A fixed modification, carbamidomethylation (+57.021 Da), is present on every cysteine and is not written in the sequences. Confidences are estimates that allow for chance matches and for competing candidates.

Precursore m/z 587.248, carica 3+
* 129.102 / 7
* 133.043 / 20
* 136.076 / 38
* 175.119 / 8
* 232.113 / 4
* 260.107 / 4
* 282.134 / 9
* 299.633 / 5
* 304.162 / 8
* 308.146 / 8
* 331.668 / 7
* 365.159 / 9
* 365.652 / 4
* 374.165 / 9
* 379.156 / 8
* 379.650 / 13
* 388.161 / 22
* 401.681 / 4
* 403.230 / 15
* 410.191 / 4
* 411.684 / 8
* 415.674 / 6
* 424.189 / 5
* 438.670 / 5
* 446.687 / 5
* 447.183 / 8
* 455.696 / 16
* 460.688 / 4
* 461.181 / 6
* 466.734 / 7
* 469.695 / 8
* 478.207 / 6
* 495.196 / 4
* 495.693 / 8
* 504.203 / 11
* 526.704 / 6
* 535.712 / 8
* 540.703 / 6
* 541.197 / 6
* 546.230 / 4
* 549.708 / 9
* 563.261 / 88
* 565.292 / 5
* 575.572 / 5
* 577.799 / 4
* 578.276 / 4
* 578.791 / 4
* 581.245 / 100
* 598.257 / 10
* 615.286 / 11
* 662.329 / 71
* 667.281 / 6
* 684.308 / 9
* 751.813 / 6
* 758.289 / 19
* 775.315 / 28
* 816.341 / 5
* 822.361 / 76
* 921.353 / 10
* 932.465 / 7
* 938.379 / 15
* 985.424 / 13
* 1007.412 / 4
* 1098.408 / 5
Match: QERSNCYCVCVER - very high, 99%
Modified residues: only the fixed ones | Formula: C68H110N24O25S3 | Monoisotopic mass: 1758.7236 Da | Explained intensity: 79% | Cleavages seen: 10 of 12 | Observed mass: 1758.722 Da | Order not fixed by the main ion series: R3-N5
Assignments: {"precursor-H2O 3+": 581.245, "y4": 563.261, "y6": 822.361, "y5": 662.329, "immonium Y": 136.076, "b6": 775.315, "b6 2+": 388.161, "immonium C(cam)": 133.043, "b6-NH3": 758.289, "b7": 938.379, "y3": 403.230, "y7": 985.424, "b6-NH3 2+": 379.650, "b5": 615.286, "b5-NH3": 598.257, "b7-NH3": 921.353, "y4 2+": 282.134, "b8 2+": 549.708, "b5 2+": 308.146, "b7 2+": 469.695, "y2": 304.162, "y6 2+": 411.684, "y1": 175.119, "b6-H2O 2+": 379.156, "y5 2+": 331.668, "y11 2+": 751.813, "b8-NH3 2+": 541.197, "b8-H2O 2+": 540.703, "b7-NH3 2+": 461.181, "y12 2+": 816.341, "b8": 1098.408, "b5-NH3 2+": 299.633, "y4-NH3": 546.230, "internal CV-CO": 232.113, "internal CV": 260.107, "b7-H2O 2+": 460.688}

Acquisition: The sample: run type: standard. Fragmentation: HCD. The sample consists of synthetic peptides.